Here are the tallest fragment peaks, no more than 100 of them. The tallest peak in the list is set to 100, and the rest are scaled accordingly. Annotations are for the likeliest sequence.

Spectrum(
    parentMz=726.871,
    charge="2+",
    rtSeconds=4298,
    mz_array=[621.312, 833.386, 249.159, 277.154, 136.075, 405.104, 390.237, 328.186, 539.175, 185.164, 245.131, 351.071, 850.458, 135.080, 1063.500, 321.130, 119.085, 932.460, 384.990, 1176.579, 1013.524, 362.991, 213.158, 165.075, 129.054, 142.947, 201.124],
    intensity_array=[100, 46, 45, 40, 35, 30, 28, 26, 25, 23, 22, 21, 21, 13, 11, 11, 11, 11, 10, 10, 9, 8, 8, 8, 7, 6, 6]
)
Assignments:
- 621.312: y4
- 833.386: y6
- 932.460: y7
- 1063.500: y8
- 1176.579: y9
- 277.154: b2
- 390.237: b3
- 249.159: a2
- 245.131: LM internal
- 136.075: imm Y
Possible peptides:
1. YILMVPDPWYR: 99%
Modifications: none; Monoisotopic mass: 1451.7271 Da; Explained intensity: 59%; Backbone bonds with an ion: 5 of 10; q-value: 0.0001; From protein: 1-phosphatidylinositol 3-phosphate 5-kinase FAB1 (FAB1, P34756); Organism: Saccharomyces cerevisiae; Neutral mass: 1451.727 Da; Order taken from the database: Y1-I2, P6-D7, P8-R11

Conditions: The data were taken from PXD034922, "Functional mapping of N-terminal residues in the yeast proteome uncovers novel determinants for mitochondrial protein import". The sample derives from Saccharomyces cerevisiae. IgG affinity purification of protein A-tagged NAT subunits with ribosomes; overnight trypsin digestion; nanoLC C18 50 cm column, 98 min gradient; Q Exactive Plus, positive mode, Top20 data-dependent HCD. Sample conditions: strain: BY4741; material: cells; genotype: ARD1-protein A tagged; treatment: bait Ard1p (NatA); extract: IgG affinity purification of translating ribosomes (sel-TRAP). The peptides come from proteins digested with trypsin. Fragmentation = HCD.